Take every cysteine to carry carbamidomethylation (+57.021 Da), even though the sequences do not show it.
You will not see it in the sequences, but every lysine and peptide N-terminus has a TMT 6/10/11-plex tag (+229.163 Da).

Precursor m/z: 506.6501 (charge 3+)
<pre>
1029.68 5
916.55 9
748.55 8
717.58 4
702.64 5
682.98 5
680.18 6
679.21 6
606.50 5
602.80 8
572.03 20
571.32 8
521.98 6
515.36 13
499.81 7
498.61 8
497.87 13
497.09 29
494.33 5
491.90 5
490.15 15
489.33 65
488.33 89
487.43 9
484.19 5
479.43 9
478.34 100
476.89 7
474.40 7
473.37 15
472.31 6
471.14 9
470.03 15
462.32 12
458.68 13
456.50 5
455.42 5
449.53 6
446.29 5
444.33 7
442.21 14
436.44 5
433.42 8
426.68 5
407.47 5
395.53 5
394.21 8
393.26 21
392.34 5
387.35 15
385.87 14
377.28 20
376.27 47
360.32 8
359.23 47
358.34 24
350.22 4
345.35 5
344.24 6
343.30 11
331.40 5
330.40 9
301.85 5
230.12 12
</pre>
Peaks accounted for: y1 +K 376.27, y5++ 385.87, b1 +E 359.23, b4 +LFE 748.55, b6 +PA 916.55, b6++ 458.68, b7 +L 1029.68, y1-H2O 358.34, a2 444.33, b1 M+1 360.32
Putative peptide: ELFEPALIK (prob. 0.99)
Molecular formula: C67[13C]8H122N12[15N]2O18
Precursor error: +0.9 ppm
Intensity explained: 21%
Precursor neutral mass: 1516.928 Da

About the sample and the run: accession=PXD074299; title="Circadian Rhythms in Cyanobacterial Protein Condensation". The sample under study is from Synechococcus elongatus PCC 7942 = FACHB-805. Pellet and supernatant proteins chloroform-methanol extracted, trypsin digested, TMT labelled and fractionated; nano C18 Reprosil column, 180 min ACN gradient, Orbitrap Fusion Lumos DDA top20 HCD. Digest: trypsin. Tandem mass spectra were obtained on Orbitrap Fusion Lumos by means of CID fragmentation. Low-resolution MS/MS; allow 0.5 m/z on fragment masses.